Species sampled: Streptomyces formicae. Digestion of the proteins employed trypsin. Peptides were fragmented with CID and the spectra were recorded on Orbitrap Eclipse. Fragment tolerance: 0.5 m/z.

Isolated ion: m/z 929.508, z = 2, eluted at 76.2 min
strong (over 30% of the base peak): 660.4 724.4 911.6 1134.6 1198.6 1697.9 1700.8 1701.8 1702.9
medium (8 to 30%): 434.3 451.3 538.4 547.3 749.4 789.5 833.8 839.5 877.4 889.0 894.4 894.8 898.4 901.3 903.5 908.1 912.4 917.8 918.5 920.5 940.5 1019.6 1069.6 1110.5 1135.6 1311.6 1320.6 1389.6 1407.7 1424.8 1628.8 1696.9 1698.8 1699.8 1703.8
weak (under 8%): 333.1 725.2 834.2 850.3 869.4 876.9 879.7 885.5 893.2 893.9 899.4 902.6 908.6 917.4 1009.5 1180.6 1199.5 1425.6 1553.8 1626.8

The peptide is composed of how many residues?
The peptide is 10 residues long.

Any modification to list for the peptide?
Yes. Present: a TMTpro tag on the N-terminus and a TMTpro tag on K10.

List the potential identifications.
(+304.21)-ELIEETDWSK(+304.21) (confidence 0.99)

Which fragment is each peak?
b1 at 434.3, y1 at 451.3, y2 at 538.4, b2 at 547.3, b3 at 660.4, y3 at 724.4, y3 13C at 725.2, b4 at 789.5, y4 at 839.5, b5 at 918.5, parent-H2O^2 at 920.5, y5 at 940.5, b6 at 1019.6, y6 at 1069.6, b7 at 1134.6, b7 13C at 1135.6, y7-H2O at 1180.6, y7 at 1198.6, y7 13C at 1199.5, y8 at 1311.6, b8 at 1320.6, b9-H2O at 1389.6, b9 at 1407.7, y9 at 1424.8, y9 13C at 1425.6

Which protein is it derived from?
Radical SAM protein required for addition of adenosine to hopane skeleton, HpnH (KY5_7139, A0A291QKV4), residues 285 to 294.